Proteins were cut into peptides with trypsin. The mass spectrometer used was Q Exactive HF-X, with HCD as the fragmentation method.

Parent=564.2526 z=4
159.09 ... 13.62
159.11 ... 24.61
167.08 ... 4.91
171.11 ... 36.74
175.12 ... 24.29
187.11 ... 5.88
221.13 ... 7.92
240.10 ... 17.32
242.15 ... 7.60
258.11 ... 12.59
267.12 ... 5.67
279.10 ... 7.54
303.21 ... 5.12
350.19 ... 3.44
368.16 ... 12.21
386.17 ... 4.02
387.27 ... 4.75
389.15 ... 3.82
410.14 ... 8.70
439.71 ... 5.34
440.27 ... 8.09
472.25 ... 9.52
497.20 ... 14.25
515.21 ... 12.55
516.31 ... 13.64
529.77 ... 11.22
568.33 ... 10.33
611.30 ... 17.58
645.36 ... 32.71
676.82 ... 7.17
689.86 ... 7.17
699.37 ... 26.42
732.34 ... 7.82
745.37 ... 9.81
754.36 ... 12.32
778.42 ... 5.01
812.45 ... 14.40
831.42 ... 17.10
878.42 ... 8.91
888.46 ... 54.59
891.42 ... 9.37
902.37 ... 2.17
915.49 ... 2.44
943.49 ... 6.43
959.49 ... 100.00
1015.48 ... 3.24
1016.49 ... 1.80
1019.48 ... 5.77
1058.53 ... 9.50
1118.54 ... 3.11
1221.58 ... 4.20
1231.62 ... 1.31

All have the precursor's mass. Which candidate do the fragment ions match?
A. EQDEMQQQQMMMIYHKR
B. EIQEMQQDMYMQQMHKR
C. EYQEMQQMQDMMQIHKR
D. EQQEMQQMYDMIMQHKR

EQQEMQQMYDMIMQHKR, labeled D.

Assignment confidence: high
Peak assignments: 175.12 [y1]; 303.21 [y2]; 440.27 [y3]; 568.33 [y4]; 699.37 [y5]; 350.19 [y5²⁺]; 812.45 [y6]; 943.49 [y7]; 472.25 [y7²⁺]; 1058.53 [y8]; 529.77 [y8²⁺]; 1221.58 [y9]; 611.30 [y9²⁺]; 676.82 [y10²⁺]; 258.11 [b2]; 386.17 [b3]; 515.21 [b4]; 902.37 [b7]; 732.34 [y11-NH3²⁺]; 240.10 [b2-H2O]; 368.16 [b3-H2O]; 497.20 [b4-H2O]; 389.15 [internal QEM]; 410.14 [internal MYD]